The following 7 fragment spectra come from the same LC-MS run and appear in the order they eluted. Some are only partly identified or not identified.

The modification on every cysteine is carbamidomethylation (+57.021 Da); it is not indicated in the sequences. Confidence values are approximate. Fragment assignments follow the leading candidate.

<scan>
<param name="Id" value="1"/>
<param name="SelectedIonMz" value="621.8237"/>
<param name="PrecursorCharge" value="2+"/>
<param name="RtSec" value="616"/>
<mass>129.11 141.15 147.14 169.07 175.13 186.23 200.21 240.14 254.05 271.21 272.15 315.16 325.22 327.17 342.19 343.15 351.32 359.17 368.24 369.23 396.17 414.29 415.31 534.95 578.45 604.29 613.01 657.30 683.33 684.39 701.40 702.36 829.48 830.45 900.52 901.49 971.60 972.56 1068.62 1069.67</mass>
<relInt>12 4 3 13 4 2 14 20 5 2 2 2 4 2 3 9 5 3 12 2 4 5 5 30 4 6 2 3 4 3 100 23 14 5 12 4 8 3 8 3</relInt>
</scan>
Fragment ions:
147.14	a2
254.05	b3-H2O
272.15	b3
315.16	a4
325.22	b4-H2O
343.15	b4
351.32	y7^2+
359.17	y3
396.17	b5-H2O
414.29	b5
415.31	y8^2+
534.95	y11^2+ or b12^2+
578.45	y12^2+
604.29	y6
613.01	prec-H2O^2+
683.33	y7-H2O
701.40	y7
702.36	y7 isotope
829.48	y8
830.45	y8 isotope
900.52	y9
901.49	y9 isotope
971.60	y10
972.56	y10 isotope
Proposed sequence: SSPAAKPGSTPSR
Estimated probability: 0.99
Mods: none | Chemical formula: C51H87N17O19 | Mass error: -2.9 ppm | Bonds covered: 7 of 12 | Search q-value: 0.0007 | Residues the ladder does not order: S2-P3, G8-T10, P11-R13

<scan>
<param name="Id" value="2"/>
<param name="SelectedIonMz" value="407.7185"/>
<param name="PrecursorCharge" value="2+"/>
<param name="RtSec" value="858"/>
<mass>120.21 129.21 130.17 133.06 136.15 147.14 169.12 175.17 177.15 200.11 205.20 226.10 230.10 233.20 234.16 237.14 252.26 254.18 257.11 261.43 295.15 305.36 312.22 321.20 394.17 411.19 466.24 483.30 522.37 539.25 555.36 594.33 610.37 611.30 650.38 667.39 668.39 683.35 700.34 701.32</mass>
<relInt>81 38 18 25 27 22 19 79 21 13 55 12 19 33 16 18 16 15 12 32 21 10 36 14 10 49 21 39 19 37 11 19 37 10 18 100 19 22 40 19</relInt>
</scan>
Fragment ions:
175.17	y1
177.15	a2
205.20	b2
295.15	y2-NH3
312.22	y2
411.19	y3
539.25	y4
610.37	y5
611.30	y5 isotope
650.38	y6-NH3
667.39	y6
668.39	y6 isotope
Proposed sequence: FGAQVHR
Estimated probability: 0.99
Mods: none | Chemical formula: C36H55N13O9 | Mass error: -2.6 ppm | Bonds covered: 6 of 6 | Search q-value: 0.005 | Residues the ladder does not order: none

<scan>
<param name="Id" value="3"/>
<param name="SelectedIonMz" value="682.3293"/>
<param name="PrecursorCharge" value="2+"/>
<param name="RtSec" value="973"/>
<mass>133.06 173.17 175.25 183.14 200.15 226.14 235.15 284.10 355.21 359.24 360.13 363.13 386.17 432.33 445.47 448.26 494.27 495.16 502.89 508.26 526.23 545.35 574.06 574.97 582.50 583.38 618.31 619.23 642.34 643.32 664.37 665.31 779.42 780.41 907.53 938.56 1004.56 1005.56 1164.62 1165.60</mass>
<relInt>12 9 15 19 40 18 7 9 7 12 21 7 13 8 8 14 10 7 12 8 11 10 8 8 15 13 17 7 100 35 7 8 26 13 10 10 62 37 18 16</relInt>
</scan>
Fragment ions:
175.25	y1
183.14	b2-NH3
200.15	b2
359.24	y3
360.13	b3
445.47	y8-H2O^2+
502.89	y9^2+
545.35	y5
574.06	y10-H2O^2+
642.34	y6
643.32	y6 isotope
779.42	y7
780.41	y7 isotope
907.53	y8
1004.56	y9
1005.56	y9 isotope
1164.62	y10
1165.60	y10 isotope
Proposed sequence: AQCPQHPGEALR
Estimated probability: 0.99
Mods: only the fixed ones | Chemical formula: C56H90N20O18S | Mass error: -1.6 ppm | Bonds covered: 8 of 11 | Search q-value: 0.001 | Residues the ladder does not order: A1-Q2, G8-E9, A10-L11

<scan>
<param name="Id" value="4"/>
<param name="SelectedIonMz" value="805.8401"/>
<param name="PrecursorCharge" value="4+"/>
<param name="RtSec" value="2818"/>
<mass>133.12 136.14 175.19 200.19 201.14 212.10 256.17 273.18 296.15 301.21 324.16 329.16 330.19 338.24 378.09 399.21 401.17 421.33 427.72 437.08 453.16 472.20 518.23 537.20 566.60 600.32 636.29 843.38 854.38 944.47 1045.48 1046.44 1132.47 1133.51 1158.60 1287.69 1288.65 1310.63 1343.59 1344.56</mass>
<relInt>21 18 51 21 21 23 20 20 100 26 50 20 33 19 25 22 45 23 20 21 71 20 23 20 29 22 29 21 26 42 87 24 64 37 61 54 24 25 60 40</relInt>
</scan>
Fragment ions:
175.19	y1
256.17	b3
301.21	y4^2+
329.16	b8^2+
472.20	y3
518.23	y8^2+
854.38	b11-H2O
1132.47	y9
1133.51	y9 isotope
1343.59	y11
1344.56	y11 isotope
Proposed sequence: TPGAATASASGAAEDGACGCLPNPGTFEECHR via the M+1 peak
Estimated probability: 0.35
Close rivals: TPGAATASASGAAEDGACGCLPN[+0.9840]PGTFEECHR (0.15)

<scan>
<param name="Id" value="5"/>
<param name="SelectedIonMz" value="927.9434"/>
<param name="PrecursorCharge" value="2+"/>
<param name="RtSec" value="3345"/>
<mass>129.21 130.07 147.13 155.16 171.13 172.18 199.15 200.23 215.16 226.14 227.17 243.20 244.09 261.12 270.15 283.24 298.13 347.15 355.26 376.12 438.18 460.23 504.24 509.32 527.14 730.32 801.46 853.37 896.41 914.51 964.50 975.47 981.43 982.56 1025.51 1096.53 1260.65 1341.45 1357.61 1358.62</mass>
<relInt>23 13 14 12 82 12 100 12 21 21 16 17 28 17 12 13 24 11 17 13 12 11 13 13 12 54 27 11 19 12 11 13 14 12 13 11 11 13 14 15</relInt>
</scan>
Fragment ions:
147.13	y1
171.13	a2
199.15	b2
243.20	y2-H2O
244.09	y2-NH3
261.12	y2
270.15	a3
298.13	b3
504.24	y4
964.50	y8-NH3
981.43	y8
1025.51	b9
1096.53	y9
1357.61	y11
1358.62	y11 isotope
Proposed sequence: VVVAENFDEIVNNENK plus a sodium ion in place of a proton (+21.982 Da), site not determined
Estimated probability: 0.90

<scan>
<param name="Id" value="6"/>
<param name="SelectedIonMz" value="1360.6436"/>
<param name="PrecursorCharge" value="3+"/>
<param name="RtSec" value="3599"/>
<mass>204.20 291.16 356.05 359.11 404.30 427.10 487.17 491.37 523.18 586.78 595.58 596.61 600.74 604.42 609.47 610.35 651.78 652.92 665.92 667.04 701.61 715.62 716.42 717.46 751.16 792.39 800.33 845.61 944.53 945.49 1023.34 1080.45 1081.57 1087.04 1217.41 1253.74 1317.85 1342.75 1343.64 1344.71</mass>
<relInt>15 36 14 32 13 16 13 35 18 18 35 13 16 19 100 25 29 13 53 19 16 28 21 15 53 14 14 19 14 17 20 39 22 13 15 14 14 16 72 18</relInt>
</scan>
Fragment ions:
204.20	y2
291.16	y3
404.30	y4
491.37	y5
604.42	y6
609.47	b12^2+
665.92	b13^2+
715.62	b14^2+
717.46	y7
751.16	b15^2+
800.33	b16^2+
845.61	y8
944.53	y9
1080.45	b11
1081.57	b11 isotope
1087.04	b21^2+
1317.85	y12
Proposed sequence: CGSGPVHISGQHLVAVEEDAESEDEEEEDVKLLSISGK via the M+1 peak
Estimated probability: 0.90
Mods: only the fixed ones | Chemical formula: C170H272N46O68S | Bonds covered: 16 of 37 | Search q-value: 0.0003 | Residues the ladder does not order: C1-Q11, E17-E21, S22-E26, E27-D29, G37-K38

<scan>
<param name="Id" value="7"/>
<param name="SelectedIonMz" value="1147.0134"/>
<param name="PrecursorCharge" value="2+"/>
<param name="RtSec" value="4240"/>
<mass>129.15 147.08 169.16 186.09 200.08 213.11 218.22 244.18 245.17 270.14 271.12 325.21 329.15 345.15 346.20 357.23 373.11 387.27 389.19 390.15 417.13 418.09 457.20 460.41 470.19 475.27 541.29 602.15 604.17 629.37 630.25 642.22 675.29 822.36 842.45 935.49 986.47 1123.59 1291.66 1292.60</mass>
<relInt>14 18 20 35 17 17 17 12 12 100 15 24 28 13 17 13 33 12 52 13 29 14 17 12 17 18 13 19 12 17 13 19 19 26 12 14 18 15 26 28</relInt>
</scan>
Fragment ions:
129.15	y1-H2O
147.08	y1
186.09	a2
200.08	y2-H2O
218.22	y2
329.15	y3-NH3
346.20	y3
457.20	y4-H2O
475.27	y4
604.17	y5
630.25	b6
675.29	y6
822.36	y7
842.45	b8
935.49	y8
1123.59	y10
1291.66	y12
Proposed sequence: NVPGDFPDCPAGMLFAEEQAK
Estimated probability: 0.99
Mods: only the fixed ones | Chemical formula: C100H149N25O33S2 | Mass error: -3.0 ppm | Bonds covered: 12 of 20 | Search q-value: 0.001 | Residues the ladder does not order: N1-F6, P7-D8, P10-A11, G12-M13

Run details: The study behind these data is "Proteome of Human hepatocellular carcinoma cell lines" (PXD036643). Source species: Homo sapiens. Sample details: run type: fraction series; strain: HCCLM3; material: cultured cells; health: hepatocellular carcinoma; medium: DMEM with 10% fetal bovine serum; extract: whole-cell lysate tryptic peptides, high-pH reversed-phase fractionated; fraction: 3. The proteins were cleaved with trypsin. Spectra were acquired by HCD fragmentation; the instrument was Q Exactive HF. Fragments were measured at unit resolution, so match them within 0.5 m/z.